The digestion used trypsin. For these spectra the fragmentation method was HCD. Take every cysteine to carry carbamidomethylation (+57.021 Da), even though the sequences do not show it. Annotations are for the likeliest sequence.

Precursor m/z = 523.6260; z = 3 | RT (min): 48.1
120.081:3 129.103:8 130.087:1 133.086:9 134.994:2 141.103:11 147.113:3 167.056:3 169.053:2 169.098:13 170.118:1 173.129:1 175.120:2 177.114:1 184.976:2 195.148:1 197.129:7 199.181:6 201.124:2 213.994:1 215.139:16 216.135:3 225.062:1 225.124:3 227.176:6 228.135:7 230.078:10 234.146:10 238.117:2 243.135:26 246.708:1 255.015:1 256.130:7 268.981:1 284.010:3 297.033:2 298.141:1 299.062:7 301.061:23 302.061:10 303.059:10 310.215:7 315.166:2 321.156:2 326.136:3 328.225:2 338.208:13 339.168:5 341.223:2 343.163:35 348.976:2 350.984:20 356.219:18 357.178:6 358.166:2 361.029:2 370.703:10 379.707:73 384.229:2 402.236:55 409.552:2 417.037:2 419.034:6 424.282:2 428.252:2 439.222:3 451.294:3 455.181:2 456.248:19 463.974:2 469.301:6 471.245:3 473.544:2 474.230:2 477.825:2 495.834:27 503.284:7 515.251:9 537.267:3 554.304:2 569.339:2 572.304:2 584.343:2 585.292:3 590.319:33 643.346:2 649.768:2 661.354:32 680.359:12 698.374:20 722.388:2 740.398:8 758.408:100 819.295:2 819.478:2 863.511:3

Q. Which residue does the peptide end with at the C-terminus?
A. Lysine (K).

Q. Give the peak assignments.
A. y1 at 147.113, y2 at 234.146, y4 at 402.236, y5 at 503.284, y6 at 590.319, y7 at 661.354, y8 at 758.408, y8 2+ at 379.707, b2 at 243.135, b3 at 356.219, b4 at 469.301, b6 at 698.374, y1-H2O at 129.103, y1-NH3 at 130.087, y2-H2O at 216.135, y4-H2O at 384.229, y6-H2O at 572.304, y7-H2O at 643.346, y8-H2O at 740.398, y8-H2O 2+ at 370.703, b2-H2O at 225.124, b3-H2O at 338.208, b4-H2O at 451.294, b6-H2O at 680.359, a2 at 215.139, a3 at 328.225, int(PA-CO) at 141.103, int(PA) at 169.098, int(LI-CO) at 199.181, int(LI) at 227.176, int(LN) at 228.135, int(ND) at 230.078, int(PAS-H2O) at 238.117, int(PAS) at 256.130, int(LND) at 343.163, int(PAST) at 357.178, int(ILND) at 456.248

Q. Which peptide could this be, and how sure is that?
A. ELILNDLPASTPASK
Estimated probability: 0.99

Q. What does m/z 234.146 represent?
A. The signal at m/z 234.146 is annotated y2: the last 2 residues (SK), charge 1+.

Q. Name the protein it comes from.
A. Transducin-like enhancer protein 2 (TLE2, Q04725), residues 288 to 302.